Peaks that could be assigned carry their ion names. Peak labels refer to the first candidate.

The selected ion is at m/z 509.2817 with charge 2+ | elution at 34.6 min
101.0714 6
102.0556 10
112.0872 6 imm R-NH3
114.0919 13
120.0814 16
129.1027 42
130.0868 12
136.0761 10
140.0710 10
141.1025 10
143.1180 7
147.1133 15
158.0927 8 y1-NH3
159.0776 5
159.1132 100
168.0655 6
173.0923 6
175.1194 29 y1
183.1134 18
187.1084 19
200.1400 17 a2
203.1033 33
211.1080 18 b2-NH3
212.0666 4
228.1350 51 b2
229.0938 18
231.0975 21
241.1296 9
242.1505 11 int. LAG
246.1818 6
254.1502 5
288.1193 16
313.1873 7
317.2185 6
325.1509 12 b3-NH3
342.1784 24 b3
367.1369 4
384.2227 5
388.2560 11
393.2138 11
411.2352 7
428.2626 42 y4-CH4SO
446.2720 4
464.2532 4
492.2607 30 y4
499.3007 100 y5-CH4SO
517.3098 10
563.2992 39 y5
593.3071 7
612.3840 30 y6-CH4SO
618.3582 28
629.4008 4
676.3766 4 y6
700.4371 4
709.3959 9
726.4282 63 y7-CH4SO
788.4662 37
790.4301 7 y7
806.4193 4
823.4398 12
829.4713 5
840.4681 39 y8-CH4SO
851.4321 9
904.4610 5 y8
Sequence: INNLAGLM(+15.99)R
Probability correct: 0.99
Other contenders: -
Modifications: oxidation on M8; Chemical formula: C42H76N14O13S; Monoisotopic mass: 1016.5437 Da; Precursor mass error: +5.1 ppm; Matched intensity: 47%; Bond coverage: 6 of 8; Observed mass: 1016.549 Da; Residues the ladder does not order: G6-M8
Probably co-isolated: SVEALQAAVK (2+), giving y1 147.1133, b2 187.1084, y2 246.1818, y3 317.2185, y4 388.2560, y6 629.4008, y7 700.4371

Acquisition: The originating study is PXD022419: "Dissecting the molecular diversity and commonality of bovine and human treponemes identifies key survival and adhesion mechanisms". Sample details: material: cell pellet. Enzyme: trypsin. Spectrometer: Q Exactive.